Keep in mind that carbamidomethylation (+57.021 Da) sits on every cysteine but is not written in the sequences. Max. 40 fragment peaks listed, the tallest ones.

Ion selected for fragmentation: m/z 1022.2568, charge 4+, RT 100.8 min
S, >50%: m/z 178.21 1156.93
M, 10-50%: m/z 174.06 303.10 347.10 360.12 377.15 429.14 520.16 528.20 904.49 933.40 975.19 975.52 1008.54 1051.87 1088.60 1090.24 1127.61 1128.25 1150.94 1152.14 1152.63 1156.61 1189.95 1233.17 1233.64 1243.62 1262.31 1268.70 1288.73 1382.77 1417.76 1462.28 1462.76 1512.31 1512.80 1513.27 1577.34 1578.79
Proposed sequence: [Acetyl]-MEGCVSNLMVCNLAYSGKLEELKESILADK[GG]SLATR [fairly high]
Modifications: acetylation on the N-terminus and a diglycine remnant of ubiquitin on K30
Elemental formula: C172H289N47O59S4
Backbone bonds with an ion: 15 of 34
Protein match: 26S proteasome non-ATPase regulatory subunit 10 (PSMD10, O75832)
Residues: 1-35
Order taken from the database: N7-L8, M9-V10, C11-L13, Y15-K23, S25-I26, D29-R35
Assigned peaks: y(7) 904.49, y(8) +A 975.52, y(9) +L 1088.60, y(11) +SI 1288.73, y(12) +E 1417.76, y(21)²⁺ 1233.17, y(22)²⁺ +A 1268.70, y(25)²⁺ +CNL 1462.28, y(25)³⁺ 975.19, y(27)²⁺ +MV 1577.34, y(27)³⁺ 1051.87, y(29)³⁺ +NL 1127.61, y(30)³⁺ +S 1156.61, b(1) +[Acetyl]-M 174.06, b(2) +E 303.10, b(3) +G 360.12, b(4) +C 520.16, EGC internal 347.10, y(30)³⁺ M+1 1156.93

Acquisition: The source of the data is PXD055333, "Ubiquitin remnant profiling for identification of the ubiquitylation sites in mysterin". Sample origin: Homo sapiens. HEK293T lysates trypsin-digested; K-ε-GG ubiquitin remnant peptides enriched (PTMScan kit); EASY-nLC 1200 C18 120-min gradient; Orbitrap Fusion Lumos DDA, HCD 30%. The sample: strain: HEK293T; material: cells; genotype: mysterin RING finger mutant (H4014N) overexpression; extract: K-ε-GG ubiquitin remnant peptide enrichment. Peptides were produced with trypsin as the protease. Tandem mass spectra were obtained on Orbitrap Fusion Lumos by means of HCD fragmentation.